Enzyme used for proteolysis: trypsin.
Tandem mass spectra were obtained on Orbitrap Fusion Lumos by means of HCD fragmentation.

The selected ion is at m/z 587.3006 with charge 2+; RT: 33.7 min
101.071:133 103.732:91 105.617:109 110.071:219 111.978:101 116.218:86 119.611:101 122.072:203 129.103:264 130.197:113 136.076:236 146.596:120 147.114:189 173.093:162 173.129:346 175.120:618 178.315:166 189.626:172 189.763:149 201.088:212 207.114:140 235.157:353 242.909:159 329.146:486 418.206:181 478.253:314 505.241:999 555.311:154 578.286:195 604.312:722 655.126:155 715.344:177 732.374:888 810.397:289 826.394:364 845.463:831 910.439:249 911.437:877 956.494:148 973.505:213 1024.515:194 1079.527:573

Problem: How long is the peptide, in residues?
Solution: Residues: 11.

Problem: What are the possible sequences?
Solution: AEQLQVSAGDR (99%)

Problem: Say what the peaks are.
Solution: immonium Q (101.071), a2 (173.093), y1 (175.120), b2 (201.088), b3 (329.146), y4 (418.206), y9-H2O++ (478.253), y5 (505.241), p-H2O++ (578.286), y6 (604.312), y7-NH3 (715.344), y7 (732.374), b8-NH3 (810.397), y8 (845.463), y9-NH3 (956.494), y9 (973.505)